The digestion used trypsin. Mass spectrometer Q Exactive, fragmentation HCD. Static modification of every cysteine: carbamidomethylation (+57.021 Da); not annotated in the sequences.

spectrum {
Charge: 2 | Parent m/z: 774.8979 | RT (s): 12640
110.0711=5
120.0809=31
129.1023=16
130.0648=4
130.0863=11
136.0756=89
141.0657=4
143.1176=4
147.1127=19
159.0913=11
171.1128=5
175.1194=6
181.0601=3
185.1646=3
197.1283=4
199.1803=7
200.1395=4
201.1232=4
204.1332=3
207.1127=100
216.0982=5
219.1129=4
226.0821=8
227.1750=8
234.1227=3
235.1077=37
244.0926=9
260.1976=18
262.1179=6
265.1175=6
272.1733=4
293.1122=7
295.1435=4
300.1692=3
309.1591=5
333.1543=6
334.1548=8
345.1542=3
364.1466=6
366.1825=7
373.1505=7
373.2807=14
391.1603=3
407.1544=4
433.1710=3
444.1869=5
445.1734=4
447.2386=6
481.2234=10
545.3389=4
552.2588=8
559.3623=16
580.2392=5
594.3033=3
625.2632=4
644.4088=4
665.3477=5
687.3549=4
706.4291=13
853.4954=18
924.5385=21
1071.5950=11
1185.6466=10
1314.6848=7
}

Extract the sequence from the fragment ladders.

The precursor sits at m/z 774.8979 with charge 2+, so the neutral mass is 1547.781 Da.

Stepping through the y ions from the C-terminus, beginning from water plus a proton (19.018):
y1 147.1127: +128.0949 = K
y2 260.1976: +113.0849 = L/I
y3 373.2807: +113.0831 = L/I
y4 559.3623: +186.0816 = W
y5 706.4291: +147.0668 = F
y6 853.4954: +147.0663 = F
y7 924.5385: +71.0431 = A
y8 1071.5950: +147.0565 = F
y9 1185.6466: +114.0516 = N
y10 1314.6848: +129.0382 = E
Subtract the last y ion from the whole peptide (MH+): 234.10 = possibly A + Y, or F + S, or H + P (order not shown)

b ladder from the N-terminus, baseline proton = 1.007:
b2 235.1077: +234.1004 = possibly A + Y, or F + S, or H + P (order not shown)
b3 364.1466: +129.0389 = E
b5 625.2632: +261.1166 = possibly F + N (order not shown)

That gives (234.1004 Da)ENFAFFWLLK; these steps do not settle the rest. Any L could be I.

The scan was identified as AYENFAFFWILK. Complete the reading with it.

AY accounts for the 234.1004 gap (calc. 234.100).
Whole peptide: calculated 1547.781 Da, measured 1547.781.

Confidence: high, 99%
Assigned peaks:
- 120.08: immonium F
- 129.10: y(1)-H2O+
- 130.09: y(1)-NH3+
- 136.08: immonium Y
- 147.11: y(1)+
- 159.09: immonium W
- 199.18: internal-IL-CO
- 207.11: a(2)+
- 216.10: internal-EN-CO
- 219.11: internal-FA
- 226.08: internal-EN-H2O
- 227.18: internal-IL
- 234.12: internal-NF-CO
- 235.11: b(2)+
- 244.09: internal-EN
- 260.20: y(2)+
- 262.12: internal-NF
- 265.12: internal-YE-CO
- 272.17: internal-WI-CO
- 293.11: internal-YE
- 295.14: internal-FF
- 300.17: internal-WI
- 333.15: internal-NFA
- 334.15: internal-FW
- 364.15: b(3)+
- 366.18: internal-FAF
- 373.15: internal-ENF-H2O
- 373.28: y(3)+
- 391.16: internal-ENF
- 407.15: internal-YEN
- 447.24: internal-FWI
- 481.22: internal-FFW
- 552.26: internal-AFFW
- 559.36: y(4)+
- 594.30: internal-FFWI
- 625.26: b(5)+
- 706.43: y(5)+
- 853.50: y(6)+
- 924.54: y(7)+
- 1071.60: y(8)+
- 1185.65: y(9)+
- 1314.68: y(10)+